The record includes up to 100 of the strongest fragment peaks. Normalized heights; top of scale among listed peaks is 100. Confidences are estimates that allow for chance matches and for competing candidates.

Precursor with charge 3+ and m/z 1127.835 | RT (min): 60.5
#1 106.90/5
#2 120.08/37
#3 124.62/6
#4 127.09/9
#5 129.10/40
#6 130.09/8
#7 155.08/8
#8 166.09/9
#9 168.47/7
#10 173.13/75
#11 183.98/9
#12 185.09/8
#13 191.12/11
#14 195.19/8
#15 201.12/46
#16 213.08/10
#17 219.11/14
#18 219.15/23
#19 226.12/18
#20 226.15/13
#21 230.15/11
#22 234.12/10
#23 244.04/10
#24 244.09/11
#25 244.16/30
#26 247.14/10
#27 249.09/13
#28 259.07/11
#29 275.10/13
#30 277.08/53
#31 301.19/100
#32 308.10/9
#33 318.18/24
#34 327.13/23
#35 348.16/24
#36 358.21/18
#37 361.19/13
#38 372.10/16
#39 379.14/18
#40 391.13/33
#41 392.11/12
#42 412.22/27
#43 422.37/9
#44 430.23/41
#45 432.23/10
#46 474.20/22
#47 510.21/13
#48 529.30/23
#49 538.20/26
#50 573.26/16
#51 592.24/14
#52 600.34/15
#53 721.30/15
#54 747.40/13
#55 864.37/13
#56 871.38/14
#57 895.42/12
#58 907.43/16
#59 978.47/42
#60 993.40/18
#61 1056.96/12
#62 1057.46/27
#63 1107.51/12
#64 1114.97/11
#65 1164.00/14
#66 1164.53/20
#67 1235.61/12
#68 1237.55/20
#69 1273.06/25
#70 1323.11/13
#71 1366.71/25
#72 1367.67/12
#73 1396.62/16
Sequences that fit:
#1 TVM[Oxidation]ENFVAFVDKC[Carbamidomethyl]C[Carbamidomethyl]AADD[Carbamidomethyl]KEAC[Carbamidomethyl]FAVEGPK (confidence 30%)
#2 TVM[Oxidation]ENFVAFVDKC[Carbamidomethyl]C[Carbamidomethyl]AAD[Carbamidomethyl]DKEAC[Carbamidomethyl]FAVEGPK (confidence 30%)
#3 TVM[Oxidation]ENFVAFVDK[Carbamidomethyl]C[Carbamidomethyl]C[Carbamidomethyl]AADDKEAC[Carbamidomethyl]FAVEGPK (confidence 10%)
Localization is not certain.
Precursor neutral mass: 3380.483 Da
Peak annotations for the first candidate:
mz,ion
120.08,imm(F)
127.09,internal GP-CO
129.10,y1-H2O
130.09,y1-NH3
155.08,internal GP
173.13,a2
191.12,internal AF-CO
201.12,b2
219.11,internal AF
219.15,internal FV-CO
226.15,y2-H2O
244.09,internal EN
244.16,y2
247.14,internal FV
249.09,internal M[Oxidation]E-CO
259.07,internal M[Oxidation]E-H2O
277.08,internal M[Oxidation]E
301.19,y3
308.10,internal C[Carbamidomethyl]F
318.18,internal FVA
348.16,b3
361.19,internal NFV
379.14,internal AC[Carbamidomethyl]F
391.13,internal M[Oxidation]EN
412.22,y4-H2O
430.23,y4
432.23,internal NFVA
529.30,y5
600.34,y6
747.40,y7
907.43,y8
978.47,y9
1056.96,y18++
1057.46,y18++ 13C
1107.51,y10
1164.00,y20++
1235.61,y11
1237.55,y21++
1273.06,y22++

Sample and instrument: The origin of the sample is Mus musculus. Proteolysis: trypsin. Fragmentation: HCD; instrument: Orbitrap Eclipse.